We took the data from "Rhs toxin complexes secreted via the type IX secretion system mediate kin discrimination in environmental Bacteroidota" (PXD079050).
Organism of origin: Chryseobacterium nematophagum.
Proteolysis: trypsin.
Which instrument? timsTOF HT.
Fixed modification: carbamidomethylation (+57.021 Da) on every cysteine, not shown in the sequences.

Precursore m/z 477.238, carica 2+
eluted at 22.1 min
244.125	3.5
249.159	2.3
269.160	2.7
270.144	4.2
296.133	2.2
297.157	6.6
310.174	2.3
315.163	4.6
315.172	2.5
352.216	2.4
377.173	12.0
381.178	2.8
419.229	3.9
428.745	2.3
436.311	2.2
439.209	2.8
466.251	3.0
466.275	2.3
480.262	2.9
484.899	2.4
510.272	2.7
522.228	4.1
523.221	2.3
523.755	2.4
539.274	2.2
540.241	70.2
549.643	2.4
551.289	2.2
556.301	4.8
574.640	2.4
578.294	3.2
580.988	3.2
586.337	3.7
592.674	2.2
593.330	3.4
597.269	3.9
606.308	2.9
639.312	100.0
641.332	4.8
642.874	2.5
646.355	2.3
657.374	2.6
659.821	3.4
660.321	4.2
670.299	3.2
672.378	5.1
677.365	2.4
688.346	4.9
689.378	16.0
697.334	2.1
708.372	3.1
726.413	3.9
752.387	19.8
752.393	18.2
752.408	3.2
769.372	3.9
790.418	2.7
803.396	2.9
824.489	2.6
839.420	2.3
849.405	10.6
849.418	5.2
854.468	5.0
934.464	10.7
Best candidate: NSIVYSDR (confidence 99%)
Mods: none
Molecular formula: C40H64N12O15
Monoisotopic mass: 952.4614 Da
Intensity explained: 51%
Cleavages seen: 5 of 7
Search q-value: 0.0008
Protein: Right-handed parallel beta-helix repeat-containing protein (D1632_18045, A0A3M7L648)
Species: Chryseobacterium nematophagum
Order not fixed by the main ion series: S6-R8
Assigned peaks:
639.312 y_5
540.241 y_4
752.393 y_6
377.173 y_3
297.157 b_3-H2O
315.163 b_3
522.228 y_4-H2O
523.221 y_4-NH3
839.420 y_7